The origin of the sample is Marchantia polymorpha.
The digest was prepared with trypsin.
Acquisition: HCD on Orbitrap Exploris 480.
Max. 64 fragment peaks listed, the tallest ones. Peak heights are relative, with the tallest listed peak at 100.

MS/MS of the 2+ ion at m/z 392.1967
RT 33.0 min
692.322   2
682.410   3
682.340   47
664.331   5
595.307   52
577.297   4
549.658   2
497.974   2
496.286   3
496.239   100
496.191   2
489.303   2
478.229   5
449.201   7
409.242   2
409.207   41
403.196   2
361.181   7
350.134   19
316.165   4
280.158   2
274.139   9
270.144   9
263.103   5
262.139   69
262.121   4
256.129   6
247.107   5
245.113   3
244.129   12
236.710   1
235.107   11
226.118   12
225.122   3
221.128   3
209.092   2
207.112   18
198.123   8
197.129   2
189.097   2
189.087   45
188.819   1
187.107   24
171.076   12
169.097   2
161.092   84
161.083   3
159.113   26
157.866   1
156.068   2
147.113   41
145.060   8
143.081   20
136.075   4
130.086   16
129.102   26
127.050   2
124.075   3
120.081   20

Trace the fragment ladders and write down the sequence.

Neutral precursor mass: 782.379 Da, from m/z 392.1967 at charge 2+.

From the C-terminus, the y series, with water plus one proton (19.018) as its origin:
y1 147.113: +128.095 = K
y2 262.139: +115.026 = D
y3 409.207: +147.068 = F
y4 496.239: +87.032 = S
y5 595.307: +99.068 = V
y6 682.340: +87.033 = S
Gap from the last y ion to MH+: 101.05 = T

Assigned peptide TSVSFDK, theoretical mass 782.381 Da.

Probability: 99%
Assignments:
m/z 120.081: imm F
m/z 129.102: y1-H2O
m/z 130.086: y1-NH3
m/z 147.113: y1
m/z 159.113: internal SV-CO
m/z 161.092: a2
m/z 169.097: internal SV-H2O
m/z 171.076: b2-H2O
m/z 187.107: internal SV
m/z 189.087: b2
m/z 207.112: internal SF-CO
m/z 235.107: internal SF
m/z 244.129: y2-H2O
m/z 245.113: y2-NH3
m/z 256.129: internal SVS-H2O
m/z 262.139: y2
m/z 263.103: internal FD
m/z 270.144: b3-H2O
m/z 274.139: internal SVS
m/z 350.134: internal SFD
m/z 409.207: y3
m/z 449.201: internal VSFD
m/z 478.229: y4-H2O
m/z 496.239: y4
m/z 577.297: y5-H2O
m/z 595.307: y5
m/z 664.331: y6-H2O
m/z 682.340: y6